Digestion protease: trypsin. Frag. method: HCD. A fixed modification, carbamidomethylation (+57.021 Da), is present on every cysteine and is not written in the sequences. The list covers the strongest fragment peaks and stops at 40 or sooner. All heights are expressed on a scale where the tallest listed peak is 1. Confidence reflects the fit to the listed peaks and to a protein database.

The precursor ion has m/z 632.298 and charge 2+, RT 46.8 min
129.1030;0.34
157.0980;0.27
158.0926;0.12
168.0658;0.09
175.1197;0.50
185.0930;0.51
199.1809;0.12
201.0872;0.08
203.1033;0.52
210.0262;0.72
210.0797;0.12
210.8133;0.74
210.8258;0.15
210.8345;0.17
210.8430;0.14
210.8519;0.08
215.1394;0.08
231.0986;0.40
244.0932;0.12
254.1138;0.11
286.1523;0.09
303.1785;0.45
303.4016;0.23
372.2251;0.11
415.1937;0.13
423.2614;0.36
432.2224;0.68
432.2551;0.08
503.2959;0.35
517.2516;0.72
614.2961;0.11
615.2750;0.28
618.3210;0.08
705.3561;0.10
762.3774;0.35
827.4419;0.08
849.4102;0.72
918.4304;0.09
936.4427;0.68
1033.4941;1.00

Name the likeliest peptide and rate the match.
TEPSSGSDAGSIR, 0.99

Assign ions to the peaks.
int PS-CO = 157.0980, y1-NH3 = 158.0926, y1 = 175.1197, int PS = 185.0930, a2 = 203.1033, b2 = 231.0986, int DAG = 244.0932, y4 = 432.2551, y5 = 503.2959, y11^2 = 517.2516, y6 = 618.3210, y7 = 705.3561, y8 = 762.3774, y9 = 849.4102, y10-H2O = 918.4304, y10 = 936.4427, y11 = 1033.4941

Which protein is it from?
Very long-chain specific acyl-CoA dehydrogenase, mitochondrial (CG7461-RB, C9QPI7), residues 207 to 219; the same sequence is also encoded elsewhere (other genes: 1).

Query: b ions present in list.
b2.

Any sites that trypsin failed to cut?
It has none.